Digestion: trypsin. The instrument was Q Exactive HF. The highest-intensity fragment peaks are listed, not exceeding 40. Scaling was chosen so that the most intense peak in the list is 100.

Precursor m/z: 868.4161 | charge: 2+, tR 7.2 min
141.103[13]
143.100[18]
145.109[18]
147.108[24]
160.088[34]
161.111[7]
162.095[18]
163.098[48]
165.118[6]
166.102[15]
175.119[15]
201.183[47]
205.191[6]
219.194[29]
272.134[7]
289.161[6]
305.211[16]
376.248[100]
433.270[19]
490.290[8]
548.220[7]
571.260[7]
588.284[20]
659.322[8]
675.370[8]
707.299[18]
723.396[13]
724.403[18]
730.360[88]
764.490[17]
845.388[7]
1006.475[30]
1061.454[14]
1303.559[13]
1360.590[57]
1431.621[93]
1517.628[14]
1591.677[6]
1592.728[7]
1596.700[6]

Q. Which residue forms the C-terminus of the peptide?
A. That is arginine (R).

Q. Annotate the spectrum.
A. 175.119 is y1 +R; 289.161 is y3 +GG; 588.284 is y8; 659.322 is y9 +A; 730.360 is y10 +A; 845.388 is y11 +D; 1061.454 is y13 +SE; 1303.559 is y17; 1360.590 is y18 +G; 376.248 is b1 +(itraq8)-A; 433.270 is b2 +G; 490.290 is b3 +G; 675.370 is b6 +GGA; 1006.475 is b9 +SED; 272.134 is y3-17; 571.260 is y8-17; 305.211 is whole tag

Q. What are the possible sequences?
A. (itraq8)-AGGGGASEDAAGGGGAGGR [99%]

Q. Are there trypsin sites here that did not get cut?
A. Count: 0.

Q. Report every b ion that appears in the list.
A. b1, b2, b3, b6 and b9.

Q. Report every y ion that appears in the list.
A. y1, y3, y8, y9, y10, y11, y13, y17 and y18.

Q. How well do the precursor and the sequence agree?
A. Calculated m/z: 868.4167; error: -0.7 ppm.